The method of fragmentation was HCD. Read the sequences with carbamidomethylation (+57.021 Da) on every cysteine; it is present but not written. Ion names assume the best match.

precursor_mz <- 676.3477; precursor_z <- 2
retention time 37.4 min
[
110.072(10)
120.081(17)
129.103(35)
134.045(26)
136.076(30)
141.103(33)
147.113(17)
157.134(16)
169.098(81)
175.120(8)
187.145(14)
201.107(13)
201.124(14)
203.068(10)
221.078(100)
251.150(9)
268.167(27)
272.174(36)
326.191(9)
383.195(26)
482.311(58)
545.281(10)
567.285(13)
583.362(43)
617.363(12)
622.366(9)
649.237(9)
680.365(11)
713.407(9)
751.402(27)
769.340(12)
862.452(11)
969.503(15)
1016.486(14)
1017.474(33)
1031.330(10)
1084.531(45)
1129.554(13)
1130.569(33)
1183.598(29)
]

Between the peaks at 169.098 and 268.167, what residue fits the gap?
Between the peaks lies a gap of 99.069, matching valine (V), for which the residue mass is 99.068.

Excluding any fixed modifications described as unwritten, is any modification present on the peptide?
The answer is no.

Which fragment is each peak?
y1+ +R = 175.12, y2+ +P = 272.17, y4+ +PL = 482.31, y5+ +T = 583.36, y8+ +EQE = 969.50, y9+ +D = 1084.53, y10+ +V = 1183.60, b2+ +PA = 169.10, b3+ +V = 268.17, b4+ +D = 383.20, b7+ +EQE = 769.34, a2+ = 141.10

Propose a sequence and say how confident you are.
PAVDEQETPLPR
Confidence: high
Also possible: none

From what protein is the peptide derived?
Ran-binding protein 9 (RANBP9, Q96S59), residues 156 to 167.

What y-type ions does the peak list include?
y1, y2, y4, y5, y8, y9 and y10.

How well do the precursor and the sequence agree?
Since the calculated m/z is 676.3462, the error works out to +2.1 ppm.

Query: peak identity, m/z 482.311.
The identity of the m/z 482.311 peak is y4+: the last 4 residues (PLPR), charge 1+.